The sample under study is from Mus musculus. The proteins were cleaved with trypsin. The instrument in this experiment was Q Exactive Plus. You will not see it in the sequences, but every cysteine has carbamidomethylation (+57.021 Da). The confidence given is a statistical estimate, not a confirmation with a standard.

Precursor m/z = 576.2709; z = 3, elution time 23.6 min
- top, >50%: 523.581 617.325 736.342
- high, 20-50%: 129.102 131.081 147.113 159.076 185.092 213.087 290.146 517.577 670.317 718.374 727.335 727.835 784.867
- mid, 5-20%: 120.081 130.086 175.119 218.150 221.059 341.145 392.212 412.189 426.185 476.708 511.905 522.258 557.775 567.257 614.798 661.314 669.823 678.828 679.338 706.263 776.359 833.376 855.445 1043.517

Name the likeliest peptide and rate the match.
1. ASPDQNASTHTPQSSAK 0.99

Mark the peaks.
617.325: y6
523.581: y15^3
736.342: y14^2
718.374: y7
129.102: y1-H2O
131.081: a2
159.076: b2
670.317: y13-NH3^2
213.087: PD internal
784.867: y15^2
147.113: y1
185.092: SP internal
727.835: y14-NH3^2
727.335: y14-H2O^2
341.145: PDQ internal
130.086: y1-NH3
1043.517: y10
614.798: y12^2
776.359: y15-NH3^2
678.828: y13^2
218.150: y2
522.258: y10^2
392.212: y4
557.775: y11^2
669.823: y13-H2O^2